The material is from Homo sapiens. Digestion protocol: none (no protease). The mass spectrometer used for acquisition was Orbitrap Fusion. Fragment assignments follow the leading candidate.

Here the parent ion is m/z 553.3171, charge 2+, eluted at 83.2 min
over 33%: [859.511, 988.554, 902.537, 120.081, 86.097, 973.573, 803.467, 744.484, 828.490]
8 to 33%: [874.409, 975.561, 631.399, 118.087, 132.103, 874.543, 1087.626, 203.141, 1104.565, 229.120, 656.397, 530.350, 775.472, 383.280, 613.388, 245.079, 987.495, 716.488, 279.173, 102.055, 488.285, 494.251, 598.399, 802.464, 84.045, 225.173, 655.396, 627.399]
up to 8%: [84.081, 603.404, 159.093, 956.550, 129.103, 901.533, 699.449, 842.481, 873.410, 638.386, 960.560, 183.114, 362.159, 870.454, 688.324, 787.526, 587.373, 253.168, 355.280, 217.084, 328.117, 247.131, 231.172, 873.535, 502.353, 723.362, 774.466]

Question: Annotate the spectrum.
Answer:
mz,ion
84.045,immonium E-H2O
86.097,immonium L/I
102.055,immonium E
118.087,y1
120.081,immonium F
217.084,internal-DE-CO
229.120,y2-H2O
245.079,internal-DE
247.131,y2
253.168,b2-NH3
362.159,y3
383.280,b3
502.353,a4
530.350,b4
603.404,a5
613.388,b5-H2O
631.399,b5
716.488,a6
723.362,y6
744.484,b6
842.481,b7-NH3
859.511,b7
960.560,a8
988.554,b8

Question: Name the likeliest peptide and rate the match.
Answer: RIIFTLDEV
Reliability: firm
Likely interfering peptide: KLISGVTEFL, charge 2, m/z 553.83; its peaks: y1 132.103, y2 279.173, b6 598.399, b7 699.449, b8 828.490, b9 975.561